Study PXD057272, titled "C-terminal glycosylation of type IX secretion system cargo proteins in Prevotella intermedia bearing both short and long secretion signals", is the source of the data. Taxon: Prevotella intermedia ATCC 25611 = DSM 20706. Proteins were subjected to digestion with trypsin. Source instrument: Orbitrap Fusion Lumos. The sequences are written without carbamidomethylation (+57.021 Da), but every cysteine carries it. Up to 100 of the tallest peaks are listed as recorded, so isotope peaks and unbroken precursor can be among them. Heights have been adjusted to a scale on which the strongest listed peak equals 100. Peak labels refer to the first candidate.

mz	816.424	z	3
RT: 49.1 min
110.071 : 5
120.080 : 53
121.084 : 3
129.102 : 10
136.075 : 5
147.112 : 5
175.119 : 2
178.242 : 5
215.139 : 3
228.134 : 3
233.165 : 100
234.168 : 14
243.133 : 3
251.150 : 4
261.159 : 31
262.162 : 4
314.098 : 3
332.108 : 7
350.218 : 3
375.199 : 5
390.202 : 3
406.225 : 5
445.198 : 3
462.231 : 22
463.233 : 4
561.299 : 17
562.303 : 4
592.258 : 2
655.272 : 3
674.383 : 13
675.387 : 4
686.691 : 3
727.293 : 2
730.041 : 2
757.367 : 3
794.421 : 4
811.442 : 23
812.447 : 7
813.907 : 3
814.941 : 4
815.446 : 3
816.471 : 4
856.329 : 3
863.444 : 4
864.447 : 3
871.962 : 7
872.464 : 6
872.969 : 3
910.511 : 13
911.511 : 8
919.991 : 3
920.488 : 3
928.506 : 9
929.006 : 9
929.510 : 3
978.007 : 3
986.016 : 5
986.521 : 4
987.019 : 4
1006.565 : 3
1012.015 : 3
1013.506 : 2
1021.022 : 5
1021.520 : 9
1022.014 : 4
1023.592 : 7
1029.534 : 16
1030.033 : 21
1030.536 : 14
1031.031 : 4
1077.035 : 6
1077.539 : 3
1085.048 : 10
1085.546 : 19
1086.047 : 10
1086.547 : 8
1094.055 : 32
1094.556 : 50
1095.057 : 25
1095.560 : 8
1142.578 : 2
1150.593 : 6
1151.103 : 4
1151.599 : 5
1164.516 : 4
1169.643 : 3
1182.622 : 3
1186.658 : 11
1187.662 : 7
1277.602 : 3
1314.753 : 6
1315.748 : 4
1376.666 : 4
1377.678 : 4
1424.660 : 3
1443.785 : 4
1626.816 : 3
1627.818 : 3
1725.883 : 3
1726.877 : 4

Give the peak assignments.
147.11 y(1) | 375.20 y(3) | 462.23 y(4) | 561.30 y(5) | 674.38 y(6) | 811.44 y(7) | 406.23 y(7)(2+) | 910.51 y(8) | 1023.59 y(9) | 1186.66 y(10) | 1314.75 y(11) | 1443.79 y(12) | 871.96 y(15)(2+) | 928.51 y(16)(2+) | 986.02 y(17)(2+) | 1029.53 y(18)(2+) | 686.69 y(18)(3+) | 1150.59 y(20)(2+) | 261.16 b(2) | 390.20 b(3) | 592.26 b(5) | 1424.66 b(12) | 1094.06 b(19)(2+) | 129.10 y(1)-H2O | 794.42 y(7)-NH3 | 1006.57 y(9)-NH3 | 1725.88 y(15)-NH3 | 863.44 y(15)-NH3(2+) | 919.99 y(16)-NH3(2+) | 1021.02 y(18)-NH3(2+) | 1085.05 b(19)-H2O(2+) | 1085.55 b(19)-NH3(2+) | 233.17 a(2) | 215.14 internal IE-CO | 228.13 internal LN | 243.13 internal IE | 251.15 internal HL | 314.10 internal ESD-H2O | 332.11 internal ESD | 350.22 internal IVH | 110.07 imm H | 120.08 imm F | 136.08 imm Y | 121.08 imm F 13C | 234.17 a(2) 13C | 262.16 b(2) 13C | 463.23 y(4) 13C | 562.30 y(5) 13C | 675.39 y(6) 13C | 812.45 y(7) 13C | 872.46 y(15)(2+) 13C | 872.97 y(15)(2+) 13C2 | 911.51 y(8) 13C | 920.49 y(16)-NH3(2+) 13C | 929.01 y(16)(2+) 13C | 929.51 y(16)(2+) 13C2 | 986.52 y(17)(2+) 13C | 987.02 y(17)(2+) 13C2 | 1021.52 y(18)-NH3(2+) 13C | 1022.01 y(18)-NH3(2+) 13C2 | 1030.03 y(18)(2+) 13C | 1030.54 y(18)(2+) 13C2 | 1031.03 y(18)(2+) 13C3 | 1086.05 b(19)-NH3(2+) 13C | 1086.55 b(19)-NH3(2+) 13C2 | 1094.56 b(19)(2+) 13C | 1095.06 b(19)(2+) 13C2 | 1095.56 b(19)(2+) 13C3 | 1151.10 y(20)(2+) 13C | 1151.60 y(20)(2+) 13C2 | 1187.66 y(10) 13C | 1315.75 y(11) 13C | 1726.88 y(15)-NH3 13C

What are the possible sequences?
FIESDLNNAEKYIVHLVSNNK - 99%